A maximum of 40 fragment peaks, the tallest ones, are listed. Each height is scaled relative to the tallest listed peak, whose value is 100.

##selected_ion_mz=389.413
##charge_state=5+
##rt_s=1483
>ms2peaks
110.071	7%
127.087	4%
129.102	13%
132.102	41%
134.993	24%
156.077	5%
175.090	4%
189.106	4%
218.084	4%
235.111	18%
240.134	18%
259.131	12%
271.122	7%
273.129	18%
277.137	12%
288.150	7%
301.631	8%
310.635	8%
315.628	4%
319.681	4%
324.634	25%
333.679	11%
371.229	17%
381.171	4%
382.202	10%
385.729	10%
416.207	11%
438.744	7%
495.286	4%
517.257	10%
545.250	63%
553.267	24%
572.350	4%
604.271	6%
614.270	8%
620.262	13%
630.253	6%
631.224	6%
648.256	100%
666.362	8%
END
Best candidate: AMEAVKQGSATVGLKSKTH
Assignment confidence: 60%
Also possible: something else 40%
Peak labels:
ion	m/z
y7^2+	385.729
H immonium	110.071
y1	156.077
a2	175.090

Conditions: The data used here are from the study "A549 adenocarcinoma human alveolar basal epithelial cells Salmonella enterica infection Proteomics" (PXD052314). Species listed for the study: Escherichia coli and Homo sapiens. Recorded for this sample: strain: A549; material: cells. Digestion protocol: none (no protease). Spectra were recorded on Orbitrap Exploris 480 using HCD fragmentation.